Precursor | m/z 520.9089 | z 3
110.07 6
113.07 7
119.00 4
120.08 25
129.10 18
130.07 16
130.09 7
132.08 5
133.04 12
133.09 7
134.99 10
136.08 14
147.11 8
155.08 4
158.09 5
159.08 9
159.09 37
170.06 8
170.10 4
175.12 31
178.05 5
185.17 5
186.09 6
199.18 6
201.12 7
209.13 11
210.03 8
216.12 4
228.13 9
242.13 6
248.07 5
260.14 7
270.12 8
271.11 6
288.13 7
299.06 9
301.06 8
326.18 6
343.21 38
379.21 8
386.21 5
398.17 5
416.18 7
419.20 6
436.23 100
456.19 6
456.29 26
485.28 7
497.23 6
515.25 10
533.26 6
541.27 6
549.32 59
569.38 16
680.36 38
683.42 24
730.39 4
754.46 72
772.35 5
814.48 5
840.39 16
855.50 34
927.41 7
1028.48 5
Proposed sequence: TGSSTVTSC(cam)MLGGFR 99%
Mods: carbamidomethylation on C9; Elemental formula: C63H105N19O23S2; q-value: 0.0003
Fragment assignments: {"120.08": "imm(F)", "133.04": "imm(C(cam))", "158.09": "y1-NH3+", "159.08": "b2+", "175.12": "y1+", "228.13": "int. LGG", "379.21": "y3+", "416.18": "b5-H2O+", "419.20": "y4-NH3+", "436.23": "y4+", "515.25": "b6-H2O+", "533.26": "b6+", "549.32": "y5+", "680.36": "y6+", "840.39": "y7+", "927.41": "y8+"}

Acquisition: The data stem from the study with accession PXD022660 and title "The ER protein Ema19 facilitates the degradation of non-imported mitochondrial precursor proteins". Organisms in this study: Chlamydomonas reinhardtii and Saccharomyces cerevisiae. The sample: material: cell lysate; medium: full medium with 2% glucose; extract: GFP-Trap co-immunoprecipitation, on-bead tryptic digest. Cleaved with trypsin. Spectra from Q Exactive HF. Note that fragments of known charge are reported as if singly charged.